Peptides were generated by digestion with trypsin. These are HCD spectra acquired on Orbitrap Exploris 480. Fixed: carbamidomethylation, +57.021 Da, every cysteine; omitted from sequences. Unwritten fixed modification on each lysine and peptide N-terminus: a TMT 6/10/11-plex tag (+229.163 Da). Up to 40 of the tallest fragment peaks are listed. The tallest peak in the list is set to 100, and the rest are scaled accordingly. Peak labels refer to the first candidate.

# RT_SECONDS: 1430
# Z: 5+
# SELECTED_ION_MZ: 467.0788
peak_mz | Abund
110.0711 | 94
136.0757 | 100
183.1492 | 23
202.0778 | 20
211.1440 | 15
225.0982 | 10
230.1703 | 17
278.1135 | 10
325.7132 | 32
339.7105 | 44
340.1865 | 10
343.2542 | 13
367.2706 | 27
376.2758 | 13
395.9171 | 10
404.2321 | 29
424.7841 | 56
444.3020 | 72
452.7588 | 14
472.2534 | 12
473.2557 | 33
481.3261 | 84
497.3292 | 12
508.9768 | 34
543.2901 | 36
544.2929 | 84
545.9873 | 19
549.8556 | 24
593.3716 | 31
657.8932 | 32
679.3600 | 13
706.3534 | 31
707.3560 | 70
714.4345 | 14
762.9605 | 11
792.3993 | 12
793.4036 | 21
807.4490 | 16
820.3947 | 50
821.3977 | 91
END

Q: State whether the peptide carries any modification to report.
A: None.

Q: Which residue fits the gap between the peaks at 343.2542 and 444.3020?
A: The spacing of 101.0478 matches threonine (T), whose residue mass is 101.0477.

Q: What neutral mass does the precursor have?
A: Computed: 2330.358 Da. Method: (m/z − 1.00728) × 5.

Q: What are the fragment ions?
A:
376.28 → y1 +K
367.27 → y2²⁺ +K
424.78 → y3²⁺ +D
481.33 → y4²⁺ +I
549.86 → y5²⁺ +H
593.37 → y6²⁺ +S
395.92 → y6³⁺
657.89 → y7²⁺ +E
714.43 → y8²⁺ +L
762.96 → y9²⁺ +P
508.98 → y9³⁺
343.25 → b1 +L
444.30 → b2 +T
339.71 → b4²⁺ +PH
807.45 → b5 +E
404.23 → b5²⁺
452.76 → b6²⁺ +P
183.15 → internal PL-CO
211.14 → internal PL
225.10 → internal SH
340.19 → internal EPL
110.07 → imm H
230.17 → whole tag

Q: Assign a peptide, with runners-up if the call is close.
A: LTPHEPLESHIDKK
P(correct): 0.99